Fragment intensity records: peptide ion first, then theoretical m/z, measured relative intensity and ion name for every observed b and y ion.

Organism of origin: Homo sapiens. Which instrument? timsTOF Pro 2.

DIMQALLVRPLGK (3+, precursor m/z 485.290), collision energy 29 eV
229.118(0.48) [b2]
391.766(0.42) [y7++]
483.827(0.64) [y9++]
547.856(0.51) [y10++]
570.372(0.44) [y5]
613.376(1.00) [y11++]
669.441(0.87) [y6]
782.525(0.32) [y7]
895.609(0.34) [y8]
966.646(0.50) [y9]

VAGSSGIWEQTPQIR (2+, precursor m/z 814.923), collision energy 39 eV
288.203(0.71) [y2]
402.198(0.97) [b5]
459.220(0.75) [b6]
513.314(0.46) [y4]
572.304(0.97) [b7]
614.362(0.44) [y5]
742.421(0.33) [y6]
758.383(1.00) [b8]
871.463(0.42) [y7]
887.426(0.72) [b9]
1015.484(0.60) [b10]
1057.542(0.42) [y8]
1116.532(0.50) [b11]
1227.648(0.14) [y10]
1458.734(0.48) [y13]

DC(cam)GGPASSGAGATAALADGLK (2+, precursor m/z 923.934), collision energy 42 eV
487.161(1.00) [b5]
503.282(0.77) [y5]
558.198(0.73) [b6]
616.366(0.63) [y6]
758.441(0.66) [y8]
859.488(0.57) [y9]
917.342(0.84) [b11]
930.525(0.49) [y10]
987.547(0.44) [y11]
988.379(0.39) [b12]
1115.605(0.98) [y13]
1289.670(0.46) [y15]

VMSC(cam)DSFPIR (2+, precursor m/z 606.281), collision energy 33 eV
231.116(0.05) [b2]
288.203(0.18) [y2]
318.148(0.10) [b3]
385.256(0.48) [y3]
532.324(0.16) [y4]
593.206(0.15) [b5]
619.356(0.48) [y5]
680.238(0.11) [b6]
734.383(0.63) [y6]
827.306(0.03) [b7]
894.414(0.23) [y7]
981.446(1.00) [y8]
1112.486(0.13) [y9]

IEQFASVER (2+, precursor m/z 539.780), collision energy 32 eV
243.134(0.12) [b2]
304.162(0.74) [y2]
490.262(0.93) [y4]
518.261(0.58) [b4]
561.299(0.68) [y5]
676.330(0.55) [b6]
708.367(1.00) [y6]
836.426(0.65) [y7]
965.469(0.57) [y8]